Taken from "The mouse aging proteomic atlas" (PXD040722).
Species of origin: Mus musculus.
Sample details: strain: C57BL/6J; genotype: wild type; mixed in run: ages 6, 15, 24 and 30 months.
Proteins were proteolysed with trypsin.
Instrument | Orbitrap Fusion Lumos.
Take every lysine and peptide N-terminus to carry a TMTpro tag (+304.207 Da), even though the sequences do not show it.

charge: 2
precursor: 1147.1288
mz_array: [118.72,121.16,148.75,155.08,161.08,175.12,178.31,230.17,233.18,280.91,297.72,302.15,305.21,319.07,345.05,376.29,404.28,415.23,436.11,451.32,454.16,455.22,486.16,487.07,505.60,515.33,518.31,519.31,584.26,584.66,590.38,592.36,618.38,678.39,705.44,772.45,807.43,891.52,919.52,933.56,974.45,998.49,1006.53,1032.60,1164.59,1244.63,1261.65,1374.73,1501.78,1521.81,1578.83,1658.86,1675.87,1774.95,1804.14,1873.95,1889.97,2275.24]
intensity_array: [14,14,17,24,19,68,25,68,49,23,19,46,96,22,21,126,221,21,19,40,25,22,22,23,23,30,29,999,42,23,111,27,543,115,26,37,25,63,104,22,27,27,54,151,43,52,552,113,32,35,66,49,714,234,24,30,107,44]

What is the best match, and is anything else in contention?
VDVPGFLPGTAQEYGGIIR (prob. 0.99)

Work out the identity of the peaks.
* 155.08 = internal-PG
* 175.12 = y1+
* 302.15 = internal-PGF
* 305.21 = tag ion
* 376.29 = a1+
* 404.28 = b1+
* 415.23 = internal-PGFL
* 455.22 = internal-PGTAQ
* 515.33 = y5+
* 519.31 = b2+
* 584.26 = internal-PGTAQE
* 590.38 = a3+
* 618.38 = b3+
* 678.39 = y6+
* 772.45 = b5+
* 807.43 = y7+
* 891.52 = a6+
* 919.52 = b6+
* 1006.53 = y9+
* 1032.60 = b7+
* 1164.59 = y11+
* 1244.63 = y12-NH3+
* 1261.65 = y12+
* 1374.73 = y13+
* 1521.81 = y14+
* 1578.83 = y15+
* 1658.86 = y16-NH3+
* 1675.87 = y16+
* 1774.95 = y17+
* 1889.97 = y18+

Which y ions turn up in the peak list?
y1, y5, y6, y7, y9, y11, y12, y13, y14, y15, y16, y17 and y18.